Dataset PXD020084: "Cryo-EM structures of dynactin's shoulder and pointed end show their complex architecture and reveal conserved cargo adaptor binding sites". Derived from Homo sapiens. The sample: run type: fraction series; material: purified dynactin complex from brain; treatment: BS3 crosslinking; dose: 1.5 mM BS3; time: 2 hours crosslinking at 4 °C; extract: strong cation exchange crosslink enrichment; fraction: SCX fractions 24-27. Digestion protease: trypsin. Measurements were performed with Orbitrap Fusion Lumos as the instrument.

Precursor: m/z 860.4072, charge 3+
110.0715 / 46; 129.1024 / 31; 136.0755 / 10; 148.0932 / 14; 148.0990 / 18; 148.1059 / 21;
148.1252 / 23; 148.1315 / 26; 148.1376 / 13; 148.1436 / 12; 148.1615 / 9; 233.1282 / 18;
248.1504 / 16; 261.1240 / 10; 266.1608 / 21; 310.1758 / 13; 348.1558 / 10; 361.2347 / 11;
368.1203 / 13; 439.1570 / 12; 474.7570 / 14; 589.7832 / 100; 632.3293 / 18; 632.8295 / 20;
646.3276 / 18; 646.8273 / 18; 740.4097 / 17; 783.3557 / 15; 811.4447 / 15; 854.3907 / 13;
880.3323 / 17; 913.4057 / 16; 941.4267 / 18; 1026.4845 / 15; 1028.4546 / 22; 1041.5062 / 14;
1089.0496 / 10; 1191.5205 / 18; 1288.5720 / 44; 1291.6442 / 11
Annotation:
y2	310.1758
y7	783.3557
y8	854.3907
y9	941.4267
y10	1028.4546
y11	1191.5205
y12	1288.5720
b2	266.1608
b6	740.4097
b7	811.4447
b8++	474.7570
b10++	589.7832
b11	1291.6442
b11++	646.3276
y1-H2O	129.1024
b2-H2O	248.1504
b3-H2O	361.2347
PY-CO internal	233.1282
PY internal	261.1240
PYS internal	348.1558
HDD internal	368.1203
AHDD internal	439.1570
imm. H	110.0715
imm. Y	136.0755
b11++ M+1	646.8273
Proposed peptides:
#1 HKIDFVAHDDIPYSSAGSDDVYK	0.99
Mods: none; Elemental formula: C115H167N29O39; Theoretical neutral mass: 2578.1976 Da; Precursor mass error: +0.8 ppm; Bond coverage: 12 of 22; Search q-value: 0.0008; Protein match: Choline-phosphate cytidylyltransferase B (PCYT1B, Q9Y5K3); Neutral mass: 2578.200 Da; Order not fixed by the main ion series: H1-K2, I3-V6, G17-V21, Y22-K23